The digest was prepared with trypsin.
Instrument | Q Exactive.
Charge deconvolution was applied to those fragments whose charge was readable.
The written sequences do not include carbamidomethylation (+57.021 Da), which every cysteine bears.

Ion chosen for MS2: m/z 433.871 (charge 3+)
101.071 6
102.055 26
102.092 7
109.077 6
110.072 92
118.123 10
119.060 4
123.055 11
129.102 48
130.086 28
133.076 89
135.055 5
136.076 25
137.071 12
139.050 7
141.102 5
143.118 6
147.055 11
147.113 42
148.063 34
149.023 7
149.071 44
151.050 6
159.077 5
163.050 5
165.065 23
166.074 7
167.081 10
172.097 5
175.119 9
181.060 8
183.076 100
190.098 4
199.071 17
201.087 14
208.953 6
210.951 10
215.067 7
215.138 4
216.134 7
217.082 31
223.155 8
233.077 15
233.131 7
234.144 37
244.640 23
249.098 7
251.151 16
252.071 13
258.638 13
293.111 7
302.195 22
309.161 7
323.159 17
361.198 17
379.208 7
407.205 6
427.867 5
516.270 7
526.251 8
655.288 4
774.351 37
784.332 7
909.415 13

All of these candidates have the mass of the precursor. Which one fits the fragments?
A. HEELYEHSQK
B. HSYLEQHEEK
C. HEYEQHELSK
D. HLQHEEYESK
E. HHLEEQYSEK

Pick D, HLQHEEYESK.

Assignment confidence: 0.99
Annotation:
101.071  immonium Q
102.055  immonium E
110.072  immonium H
129.102  y(1)-H2O
130.086  y(1)-NH3
136.076  immonium Y
147.113  y(1)
216.134  y(2)-H2O
223.155  a(2)
234.144  y(2)
251.151  b(2)
258.638  b(4) 2+
323.159  b(5) 2+
361.198  b(3)-H2O
379.208  b(3)
427.867  prec-H2O 3+
516.270  b(4)
526.251  y(4)
655.288  y(5)
774.351  b(6)
784.332  y(6)